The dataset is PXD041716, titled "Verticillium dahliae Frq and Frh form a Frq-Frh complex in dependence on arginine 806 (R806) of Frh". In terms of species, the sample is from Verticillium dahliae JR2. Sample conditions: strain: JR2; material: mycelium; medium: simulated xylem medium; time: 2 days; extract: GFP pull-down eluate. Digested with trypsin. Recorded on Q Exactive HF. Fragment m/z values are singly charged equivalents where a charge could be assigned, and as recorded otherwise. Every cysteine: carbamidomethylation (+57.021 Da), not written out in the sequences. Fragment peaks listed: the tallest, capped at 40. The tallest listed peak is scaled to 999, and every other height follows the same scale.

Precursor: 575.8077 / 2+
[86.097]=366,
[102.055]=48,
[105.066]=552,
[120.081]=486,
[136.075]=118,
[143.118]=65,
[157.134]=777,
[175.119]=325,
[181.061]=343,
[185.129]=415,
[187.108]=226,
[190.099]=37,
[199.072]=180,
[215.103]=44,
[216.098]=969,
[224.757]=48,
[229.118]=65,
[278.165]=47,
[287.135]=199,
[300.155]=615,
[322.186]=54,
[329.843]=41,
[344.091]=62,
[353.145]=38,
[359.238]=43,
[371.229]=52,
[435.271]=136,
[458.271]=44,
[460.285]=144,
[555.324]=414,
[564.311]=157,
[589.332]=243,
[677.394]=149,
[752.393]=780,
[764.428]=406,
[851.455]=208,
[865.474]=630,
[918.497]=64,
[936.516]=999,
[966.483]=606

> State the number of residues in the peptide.
10 residues in total.

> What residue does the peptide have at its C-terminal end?
R, arginine.

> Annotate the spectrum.
175.12 (y1), 359.24 (y3), 460.29 (y4), 589.33 (y5), 752.39 (y6), 851.46 (y7), 966.48 (y8), 185.13 (b2), 300.16 (b3), 157.13 (a2), 187.11 (internal DV-CO), 215.10 (internal DV), 229.12 (internal LD), 86.10 (imm(L/I)), 102.06 (imm(E)), 136.08 (imm(Y))

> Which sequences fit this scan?
ALDVYETALR
Match probability: 0.99
Alternatives: -